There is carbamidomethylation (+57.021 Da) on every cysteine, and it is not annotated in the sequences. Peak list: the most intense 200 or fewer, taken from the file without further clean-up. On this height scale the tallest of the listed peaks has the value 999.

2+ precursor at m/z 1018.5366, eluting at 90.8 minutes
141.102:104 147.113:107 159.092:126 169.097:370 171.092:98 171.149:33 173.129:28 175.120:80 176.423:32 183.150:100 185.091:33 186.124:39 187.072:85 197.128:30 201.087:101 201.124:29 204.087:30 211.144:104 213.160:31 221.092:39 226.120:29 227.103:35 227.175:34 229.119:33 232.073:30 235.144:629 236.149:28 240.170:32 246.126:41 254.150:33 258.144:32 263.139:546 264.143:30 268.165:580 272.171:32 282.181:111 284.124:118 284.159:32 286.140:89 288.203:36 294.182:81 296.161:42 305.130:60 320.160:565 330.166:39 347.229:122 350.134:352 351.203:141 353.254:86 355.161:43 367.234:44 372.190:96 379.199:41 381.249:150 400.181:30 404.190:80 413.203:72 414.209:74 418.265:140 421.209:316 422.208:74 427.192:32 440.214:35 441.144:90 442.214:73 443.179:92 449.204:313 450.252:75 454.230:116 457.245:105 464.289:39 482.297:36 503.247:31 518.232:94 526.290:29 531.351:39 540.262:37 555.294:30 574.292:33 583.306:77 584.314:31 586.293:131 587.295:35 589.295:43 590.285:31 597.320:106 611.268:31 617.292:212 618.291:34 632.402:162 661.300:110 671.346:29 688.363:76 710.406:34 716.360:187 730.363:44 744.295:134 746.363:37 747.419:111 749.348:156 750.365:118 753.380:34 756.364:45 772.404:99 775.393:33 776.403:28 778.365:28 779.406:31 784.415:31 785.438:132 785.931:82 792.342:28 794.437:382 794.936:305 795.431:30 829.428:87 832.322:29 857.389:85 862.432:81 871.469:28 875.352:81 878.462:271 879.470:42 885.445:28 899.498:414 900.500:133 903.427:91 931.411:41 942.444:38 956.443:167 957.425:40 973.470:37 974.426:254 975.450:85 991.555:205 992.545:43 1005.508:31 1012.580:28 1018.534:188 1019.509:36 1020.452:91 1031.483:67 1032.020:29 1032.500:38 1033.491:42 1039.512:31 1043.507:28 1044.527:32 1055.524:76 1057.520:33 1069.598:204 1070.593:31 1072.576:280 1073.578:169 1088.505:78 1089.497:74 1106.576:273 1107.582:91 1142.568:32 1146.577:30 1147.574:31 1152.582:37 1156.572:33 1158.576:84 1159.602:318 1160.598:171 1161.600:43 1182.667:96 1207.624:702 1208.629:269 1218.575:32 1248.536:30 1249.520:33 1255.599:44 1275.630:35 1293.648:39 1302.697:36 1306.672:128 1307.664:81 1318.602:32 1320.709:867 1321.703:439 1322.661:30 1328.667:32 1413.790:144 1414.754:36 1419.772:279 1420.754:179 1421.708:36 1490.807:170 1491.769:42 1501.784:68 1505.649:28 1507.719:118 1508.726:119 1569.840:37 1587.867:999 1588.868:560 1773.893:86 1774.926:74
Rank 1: VYGEPAVLTDIMDTIASLK, 0.99
PTMs: none; Precursor mass error: +1.9 ppm; Backbone bonds with an ion: 16 of 18; Residues whose order the peaks leave open: V1-Y2, S17-L18
Marked peaks: 1587.87 [y15]; 1320.71 [y12]; 1207.62 [y11]; 235.14 [a2]; 268.17 [internal PAV]; 320.16 [b3]; 1588.87 [y15+i]; 263.14 [b2]; 1321.70 [y12+i]; 794.44 [y15(2+)]; 169.10 [internal PA]; 350.13 [internal YGE]; 421.21 [a4]; 449.20 [b4]; 794.94 [y15(2+)+i]; 1419.77 [y13]; 1106.58 [y10]; 878.46 [y8]; 1208.63 [y11+i]; 617.29 [b6]; 991.56 [y9]; 1018.53 [p(2+)]; 716.36 [b7]; 1490.81 [y14]; 632.40 [y6]; 381.25 [internal PAVL]; 418.27 [y4]; 785.44 [y15-H2O(2+)]; 347.23 [y3]; 284.12 [internal GEP]; 747.42 [y7]; 147.11 [y1]; 597.32 [internal PAVLTD]; 141.10 [internal PA-CO]; 1107.58 [y10+i]; 187.07 [internal GE]; 688.36 [a7]; 422.21 [a4+i]; 589.30 [a6]; 355.16 [internal GEPA]; 879.47 [y8+i]; 531.35 [y5]; 330.17 [internal LTD]; 221.09 [internal YG]; 1302.70 [y12-H2O]; 482.30 [internal PAVLT]; 227.10 [internal EP]; 618.29 [b6+i]; 229.12 [internal DI]; 213.16 [internal VL]; 795.43 [y15(2+)+2i]; 264.14 [b2+i]; 201.12 [internal SL]; 236.15 [a2+i]; 173.13 [internal SL-CO]

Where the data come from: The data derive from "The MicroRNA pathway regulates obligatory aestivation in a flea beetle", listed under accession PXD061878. The sample material stems from Psylliodes chrysocephalus. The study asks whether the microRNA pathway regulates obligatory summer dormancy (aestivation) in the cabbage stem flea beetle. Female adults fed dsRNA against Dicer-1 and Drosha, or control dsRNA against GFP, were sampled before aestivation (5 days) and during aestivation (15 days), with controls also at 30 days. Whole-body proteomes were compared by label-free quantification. Experimental condition: material: whole body, adult females (pool of 4). The digestion used trypsin. Acquisition: HCD on Q Exactive.